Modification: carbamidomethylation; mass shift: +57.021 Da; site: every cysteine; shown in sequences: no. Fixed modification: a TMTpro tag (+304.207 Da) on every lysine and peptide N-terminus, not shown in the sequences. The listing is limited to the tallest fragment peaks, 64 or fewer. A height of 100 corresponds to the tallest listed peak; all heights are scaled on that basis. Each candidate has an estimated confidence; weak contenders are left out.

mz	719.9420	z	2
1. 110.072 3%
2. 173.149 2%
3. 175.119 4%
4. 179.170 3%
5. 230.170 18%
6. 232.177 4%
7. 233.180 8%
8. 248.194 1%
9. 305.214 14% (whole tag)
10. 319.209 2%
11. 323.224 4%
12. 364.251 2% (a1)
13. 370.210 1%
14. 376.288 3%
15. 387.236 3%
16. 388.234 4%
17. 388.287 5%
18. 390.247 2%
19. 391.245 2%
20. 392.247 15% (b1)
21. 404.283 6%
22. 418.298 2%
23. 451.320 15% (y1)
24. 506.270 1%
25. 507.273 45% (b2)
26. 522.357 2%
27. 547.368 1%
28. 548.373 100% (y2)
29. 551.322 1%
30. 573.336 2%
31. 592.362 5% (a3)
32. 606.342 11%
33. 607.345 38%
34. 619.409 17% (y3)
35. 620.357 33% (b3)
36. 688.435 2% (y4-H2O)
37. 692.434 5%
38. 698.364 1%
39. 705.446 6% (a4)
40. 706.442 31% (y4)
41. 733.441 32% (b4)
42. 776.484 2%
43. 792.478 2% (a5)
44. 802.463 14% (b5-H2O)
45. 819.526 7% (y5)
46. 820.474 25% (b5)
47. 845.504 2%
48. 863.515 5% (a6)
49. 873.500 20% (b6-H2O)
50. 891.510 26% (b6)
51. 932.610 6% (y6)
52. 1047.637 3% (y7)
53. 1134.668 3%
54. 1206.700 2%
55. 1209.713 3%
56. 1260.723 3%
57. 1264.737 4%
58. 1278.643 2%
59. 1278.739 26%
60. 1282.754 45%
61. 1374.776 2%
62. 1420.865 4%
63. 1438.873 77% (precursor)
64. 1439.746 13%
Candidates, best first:
- SDLISAPK (prob. 0.99)
Modified residues: only the fixed ones
Protein: Coronin (CORO1C, A0A9F2WEE3)
Residues: 861-868

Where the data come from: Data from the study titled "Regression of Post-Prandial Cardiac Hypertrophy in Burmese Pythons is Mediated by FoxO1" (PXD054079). Sampled organism(s): Python bivittatus. Sample conditions: material: heart ventricle tissue; mixed: pooled feeding timepoints (TMT multiplex). Cleavage enzyme: trypsin. Acquisition was done on Q Exactive HF-X. Peaks come from MaxQuant's processed lists, in which most multiply charged fragments are given as 1+.